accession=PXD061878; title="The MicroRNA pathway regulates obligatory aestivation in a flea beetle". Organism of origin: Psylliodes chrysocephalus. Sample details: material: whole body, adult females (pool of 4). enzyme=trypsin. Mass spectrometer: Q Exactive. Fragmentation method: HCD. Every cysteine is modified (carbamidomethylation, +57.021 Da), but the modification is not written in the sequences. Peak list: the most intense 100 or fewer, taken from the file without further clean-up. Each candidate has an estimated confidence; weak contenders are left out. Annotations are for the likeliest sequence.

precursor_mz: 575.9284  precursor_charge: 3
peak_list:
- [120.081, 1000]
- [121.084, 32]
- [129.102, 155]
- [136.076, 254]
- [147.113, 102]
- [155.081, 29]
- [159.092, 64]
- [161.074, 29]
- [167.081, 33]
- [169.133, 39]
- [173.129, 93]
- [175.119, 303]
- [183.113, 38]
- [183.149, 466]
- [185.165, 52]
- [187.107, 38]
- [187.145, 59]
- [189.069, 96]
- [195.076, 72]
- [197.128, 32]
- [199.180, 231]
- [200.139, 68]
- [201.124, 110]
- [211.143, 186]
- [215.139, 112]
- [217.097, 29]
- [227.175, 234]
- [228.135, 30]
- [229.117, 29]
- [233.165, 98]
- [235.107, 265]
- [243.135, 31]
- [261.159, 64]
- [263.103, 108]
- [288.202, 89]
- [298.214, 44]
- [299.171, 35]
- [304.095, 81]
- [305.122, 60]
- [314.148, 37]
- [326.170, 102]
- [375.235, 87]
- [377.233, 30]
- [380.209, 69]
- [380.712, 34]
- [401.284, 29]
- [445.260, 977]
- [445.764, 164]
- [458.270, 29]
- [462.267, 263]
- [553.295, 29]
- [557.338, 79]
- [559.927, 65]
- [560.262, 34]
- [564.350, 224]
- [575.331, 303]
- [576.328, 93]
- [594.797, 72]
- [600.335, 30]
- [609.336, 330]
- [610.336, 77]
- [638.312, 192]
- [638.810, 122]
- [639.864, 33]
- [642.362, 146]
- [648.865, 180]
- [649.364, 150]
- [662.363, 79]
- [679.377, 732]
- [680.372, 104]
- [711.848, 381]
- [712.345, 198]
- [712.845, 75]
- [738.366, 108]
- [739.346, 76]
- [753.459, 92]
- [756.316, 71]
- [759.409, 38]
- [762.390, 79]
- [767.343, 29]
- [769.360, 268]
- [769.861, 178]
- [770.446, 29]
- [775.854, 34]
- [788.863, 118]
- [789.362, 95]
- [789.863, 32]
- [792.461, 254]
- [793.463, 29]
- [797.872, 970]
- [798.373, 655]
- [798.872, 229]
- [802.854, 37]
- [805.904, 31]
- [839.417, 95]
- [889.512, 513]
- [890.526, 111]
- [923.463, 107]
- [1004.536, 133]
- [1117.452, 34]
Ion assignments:
- y1 +R, 175.119
- y2 +I, 288.202
- y3 +S, 375.235
- y4 +S, 462.267
- y5 +F, 609.336
- y7 +TE, 839.417
- y10(2+) +VID(+21.98), 594.797
- y11(2+) +S, 638.312
- y12(2+) +F, 711.848
- y13(2+) +D, 769.360
- y14(2+) +G, 797.872
- b2 +MG, 189.069
- b3 +D, 304.095
- b10, 1117.452
- y14-H2O(2+), 788.863
- a2, 161.074
- imm. F, 120.081
- imm. F 13C, 121.084
- y5 13C, 610.336
- y11(2+) 13C, 638.810
- y12(2+) 13C, 712.345
- y12(2+) 13C2, 712.845
- y13(2+) 13C, 769.861
- y14-H2O(2+) 13C, 789.362
- y14-H2O(2+) 13C2, 789.863
- y14(2+) 13C, 798.373
- y14(2+) 13C2, 798.872
Leading candidate: MGDFSVIDTEFSSIR and a sodium ion in place of a proton (+21.982 Da), position not fixed by the fragments
Posterior probability: 90%
Source protein: SHSP domain-containing protein (PSYICH_LOCUS2266, A0A9P0CE44); Residues: 13-27; Organism: Psylliodes chrysocephalus